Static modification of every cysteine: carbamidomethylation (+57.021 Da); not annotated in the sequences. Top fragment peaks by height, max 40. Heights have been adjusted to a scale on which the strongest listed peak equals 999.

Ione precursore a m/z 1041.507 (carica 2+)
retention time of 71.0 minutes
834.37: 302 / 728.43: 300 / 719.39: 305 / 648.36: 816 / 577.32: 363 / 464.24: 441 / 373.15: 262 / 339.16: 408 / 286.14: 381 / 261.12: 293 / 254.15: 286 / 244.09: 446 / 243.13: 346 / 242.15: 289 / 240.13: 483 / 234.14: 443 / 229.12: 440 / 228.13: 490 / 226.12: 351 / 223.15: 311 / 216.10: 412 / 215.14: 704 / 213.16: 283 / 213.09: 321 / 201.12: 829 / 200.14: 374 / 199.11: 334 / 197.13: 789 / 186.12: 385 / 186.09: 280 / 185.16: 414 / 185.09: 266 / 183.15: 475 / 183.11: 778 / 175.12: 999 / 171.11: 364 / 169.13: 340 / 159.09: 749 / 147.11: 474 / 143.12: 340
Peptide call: GAVADEFGWTTEVAALTESK [90%]
Modifications: none; Molecular formula: C92H140N22O33; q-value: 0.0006; From protein: Branched-chain-amino-acid aminotransferase 2 (ilvK, P39576); Precursor neutral mass: 2080.999 Da; Order not shown by the fragments: G1-V3, A4-V13, T17-E18
Identified fragments: {"y1": 147.11, "imm. W": 159.09, "a3": 200.14, "b3": 228.13, "y2": 234.14, "internal AVA": 242.15, "internal VAD": 286.14, "y4": 464.24, "y5": 577.32, "y6": 648.36, "y7": 719.39}

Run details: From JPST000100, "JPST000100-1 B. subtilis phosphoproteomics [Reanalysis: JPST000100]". Source organism: Bacillus subtilis. The sample: extract: phosphopeptide enrichment. Protease for the digest: trypsin. Run on TripleTOF 5600.